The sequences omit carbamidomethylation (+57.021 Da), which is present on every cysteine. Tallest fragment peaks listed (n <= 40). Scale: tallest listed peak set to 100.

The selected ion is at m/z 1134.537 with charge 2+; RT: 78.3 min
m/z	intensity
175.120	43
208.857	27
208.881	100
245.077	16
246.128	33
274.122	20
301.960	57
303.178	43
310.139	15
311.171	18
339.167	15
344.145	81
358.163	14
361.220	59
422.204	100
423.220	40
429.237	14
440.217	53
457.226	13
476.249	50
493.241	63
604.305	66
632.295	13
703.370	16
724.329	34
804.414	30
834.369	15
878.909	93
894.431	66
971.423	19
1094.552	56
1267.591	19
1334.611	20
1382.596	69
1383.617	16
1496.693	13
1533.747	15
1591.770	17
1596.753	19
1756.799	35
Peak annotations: y1 +R (175.120), y3 +SV (361.220), y4 +N(deam) (476.249), y5 +Q (604.305), y6 +V (703.370), y7 +T (804.414), y11 (1267.591), y12 +D (1382.596), y14 +TI (1596.753), b3 +VDE (344.145), b4 +I (457.226), a4 (429.237), int(DEI) (358.163)
Ranking:
* VDEISQTIDSDNFTVQN(deam)SVR | 98%
Formula: C94H150N26O39; Measured neutral mass: 2267.059 Da; Order not shown by the fragments: V1-E3, S5-Q6, T7-I8, S10-F13, S18-V19

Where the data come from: Source species: Arabidopsis thaliana. Tissues homogenized, trypsin digested; full proteome fractionated by hydrophilic strong anion exchange (24 fractions), phosphopeptides IMAC-enriched and basic RP fractionated; native SEC (Superose 6, 80 fractions); DDA on Q Exactive HF. Conditions of this sample: strain: Columbia-0; genotype: wild type. The proteins had been digested by trypsin. Acquired on Q Exactive HF with HCD.